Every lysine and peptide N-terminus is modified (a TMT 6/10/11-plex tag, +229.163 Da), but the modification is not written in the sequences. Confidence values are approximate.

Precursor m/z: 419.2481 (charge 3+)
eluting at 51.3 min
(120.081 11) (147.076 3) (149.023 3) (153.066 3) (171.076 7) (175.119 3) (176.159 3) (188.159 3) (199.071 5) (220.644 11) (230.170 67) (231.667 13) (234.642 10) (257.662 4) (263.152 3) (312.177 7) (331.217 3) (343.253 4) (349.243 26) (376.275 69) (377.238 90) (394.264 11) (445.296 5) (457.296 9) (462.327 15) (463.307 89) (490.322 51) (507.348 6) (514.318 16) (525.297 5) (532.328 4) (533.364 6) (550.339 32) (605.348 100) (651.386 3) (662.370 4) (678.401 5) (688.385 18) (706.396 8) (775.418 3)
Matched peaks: 120.081 is imm. F | 230.170 is tag ion | 349.243 is a1 | 376.275 is y1 | 377.238 is b1 | 445.296 is y2-H2O | 462.327 is a2 | 463.307 is y2 | 490.322 is b2 | 532.328 is y3-H2O | 550.339 is y3 | 605.348 is b3 | 651.386 is y4 | 678.401 is a4 | 688.385 is b4-H2O | 706.396 is b4 | 775.418 is b5-H2O
Potential peptides: {"FIDTSSK": 0.99}
PTMs: only the fixed ones
Formula: C51[13C]8H96N10[15N]2O17
Share of listed intensity explained: 81%
Bonds covered: 6 of 6

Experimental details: Sample origin: Drosophila melanogaster. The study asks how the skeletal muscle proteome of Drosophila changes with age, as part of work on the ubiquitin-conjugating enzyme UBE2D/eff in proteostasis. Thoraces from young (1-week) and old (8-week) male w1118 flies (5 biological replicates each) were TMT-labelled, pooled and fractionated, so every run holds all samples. Experimental condition: run type: fraction series; strain: w1118; material: thorax (skeletal muscle), male; mixed conditions: age 1 week and 8 weeks; fraction: 1. The sample was digested using trypsin. The instrument was Orbitrap Fusion, and the fragmentation method was HCD.